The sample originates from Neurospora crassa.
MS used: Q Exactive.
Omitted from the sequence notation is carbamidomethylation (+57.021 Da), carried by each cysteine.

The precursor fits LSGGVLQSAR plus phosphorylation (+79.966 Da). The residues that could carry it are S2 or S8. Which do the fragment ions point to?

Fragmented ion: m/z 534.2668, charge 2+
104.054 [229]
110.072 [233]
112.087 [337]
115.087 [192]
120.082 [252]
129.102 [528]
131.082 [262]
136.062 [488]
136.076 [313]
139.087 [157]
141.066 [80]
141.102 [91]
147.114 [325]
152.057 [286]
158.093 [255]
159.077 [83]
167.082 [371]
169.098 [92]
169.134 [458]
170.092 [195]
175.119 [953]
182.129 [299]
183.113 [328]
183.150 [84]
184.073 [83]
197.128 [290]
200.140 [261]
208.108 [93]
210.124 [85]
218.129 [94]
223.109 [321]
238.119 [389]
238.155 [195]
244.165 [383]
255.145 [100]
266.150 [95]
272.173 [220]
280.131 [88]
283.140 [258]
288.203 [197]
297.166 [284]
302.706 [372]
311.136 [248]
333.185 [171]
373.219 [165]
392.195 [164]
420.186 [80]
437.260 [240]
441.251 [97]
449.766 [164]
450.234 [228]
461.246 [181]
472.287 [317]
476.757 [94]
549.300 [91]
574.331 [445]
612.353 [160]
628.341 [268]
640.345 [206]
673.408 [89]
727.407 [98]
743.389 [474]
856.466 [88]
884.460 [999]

With the modification at S2, the peptide reads LS(ph)GGVLQSAR. S2 fits y3 at 333.185, y4 at 461.246 and y5 at 574.331; the alternative, S8, fails to.

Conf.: confident
Annotated peaks:
- 112.087: immonium R-17
- 158.093: y1-17
- 175.119: y1
- 183.113: b2-98
- 333.185: y3
- 461.246: y4
- 574.331: y5
- 856.466: y9-98